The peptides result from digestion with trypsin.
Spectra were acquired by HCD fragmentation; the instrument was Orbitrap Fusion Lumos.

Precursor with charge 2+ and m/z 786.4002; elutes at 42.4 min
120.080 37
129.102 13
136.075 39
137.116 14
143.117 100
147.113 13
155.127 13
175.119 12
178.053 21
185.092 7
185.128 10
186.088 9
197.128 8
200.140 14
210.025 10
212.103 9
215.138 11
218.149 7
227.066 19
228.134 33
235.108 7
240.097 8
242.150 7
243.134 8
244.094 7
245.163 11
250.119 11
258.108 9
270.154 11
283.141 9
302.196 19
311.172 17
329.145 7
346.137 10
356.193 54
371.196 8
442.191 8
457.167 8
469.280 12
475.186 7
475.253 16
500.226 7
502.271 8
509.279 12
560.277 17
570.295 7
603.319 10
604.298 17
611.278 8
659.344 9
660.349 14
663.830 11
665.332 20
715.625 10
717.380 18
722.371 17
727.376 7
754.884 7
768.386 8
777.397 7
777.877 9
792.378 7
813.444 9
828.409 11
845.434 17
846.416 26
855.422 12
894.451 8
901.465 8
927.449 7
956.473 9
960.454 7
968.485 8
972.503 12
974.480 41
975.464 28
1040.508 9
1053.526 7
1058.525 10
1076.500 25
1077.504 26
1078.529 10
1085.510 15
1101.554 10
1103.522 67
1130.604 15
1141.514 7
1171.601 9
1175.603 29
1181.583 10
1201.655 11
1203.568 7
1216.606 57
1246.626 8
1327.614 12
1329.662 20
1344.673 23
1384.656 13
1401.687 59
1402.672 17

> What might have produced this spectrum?
[Carbamidomethyl]-IGQLEEQLEQEAK (fairly high)

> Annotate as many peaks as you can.
mz,ion
129.10,y1-H2O
143.12,a1
147.11,y1
186.09,internal GQ
200.14,a2
215.14,internal LE-CO
218.15,y2
228.13,b2
240.10,internal EQ-H2O
242.15,internal QL
243.13,internal LE
258.11,internal EQ
329.15,internal QEA
356.19,b3
371.20,internal QLE
469.28,b4
475.25,y4
604.30,y5
663.83,y11-H2O²⁺
717.38,y6
777.40,precursor-H2O²⁺
777.88,precursor-NH3²⁺
828.41,y7-NH3
845.43,y7
855.42,b7
956.47,y8-H2O
974.48,y8
1085.51,y9-H2O
1103.52,y9
1216.61,y10
1344.67,y11
1384.66,y12-NH3
1401.69,y12

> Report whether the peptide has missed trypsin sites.
No.

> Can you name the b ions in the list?
b2, b3, b4 and b7.

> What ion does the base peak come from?
At m/z 143.117 the ion is a1, which denotes the first residue (I), charge 1+, minus CO.